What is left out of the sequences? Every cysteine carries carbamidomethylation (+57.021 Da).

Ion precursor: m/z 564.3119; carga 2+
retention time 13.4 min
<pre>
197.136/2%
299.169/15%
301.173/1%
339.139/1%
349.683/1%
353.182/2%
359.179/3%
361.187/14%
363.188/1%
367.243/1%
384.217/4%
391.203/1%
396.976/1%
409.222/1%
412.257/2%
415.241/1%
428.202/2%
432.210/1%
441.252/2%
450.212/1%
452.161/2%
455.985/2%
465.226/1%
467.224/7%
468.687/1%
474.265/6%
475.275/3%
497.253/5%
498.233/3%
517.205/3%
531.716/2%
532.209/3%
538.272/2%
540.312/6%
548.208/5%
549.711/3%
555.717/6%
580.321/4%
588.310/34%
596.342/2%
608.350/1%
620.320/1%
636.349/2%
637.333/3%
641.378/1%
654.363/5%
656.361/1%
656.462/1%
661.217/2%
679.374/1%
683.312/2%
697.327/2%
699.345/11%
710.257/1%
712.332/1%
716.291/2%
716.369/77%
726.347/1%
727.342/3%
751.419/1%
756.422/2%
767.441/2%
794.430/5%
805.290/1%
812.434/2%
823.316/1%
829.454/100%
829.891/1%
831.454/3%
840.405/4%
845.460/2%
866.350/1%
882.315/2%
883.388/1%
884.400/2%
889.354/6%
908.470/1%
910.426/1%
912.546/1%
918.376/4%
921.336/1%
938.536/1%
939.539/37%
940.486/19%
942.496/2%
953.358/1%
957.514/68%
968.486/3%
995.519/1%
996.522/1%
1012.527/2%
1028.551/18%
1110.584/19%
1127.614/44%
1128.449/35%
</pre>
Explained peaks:
361.187	y3 +GER
474.265	y4 +I
588.310	y5 +N
716.369	y6 +Q
829.454	y7 +I
957.514	y8 +Q
1028.551	y9 +A
299.169	b3 +VAQ
412.257	b4 +I
540.312	b5 +Q
654.363	b6 +N
767.441	b7 +I
699.345	y6-NH3
349.683	y6-H2O 2+
812.434	y7-NH3
940.486	y8-NH3
636.349	b6-H2O
637.333	b6-NH3
1127.614	precursor
First choice: VAQIQNIGER
Confidence: 99%
Mass error: -0.2 ppm
Matched intensity: 64%
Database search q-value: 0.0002
Stretches of unproven order: G8-R10

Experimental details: The origin of the sample is Phytophthora nicotianae. Sample conditions: material: zoospore cell body membrane fraction; time: zoospore stage; medium: V8 liquid medium, then 2% water agar for 7 days, zoospores released in water; extract: membrane-enriched (Mem-PER), SDS-PAGE gel band in-gel tryptic digest. The protease used was trypsin. MS instrument: timsTOF Pro.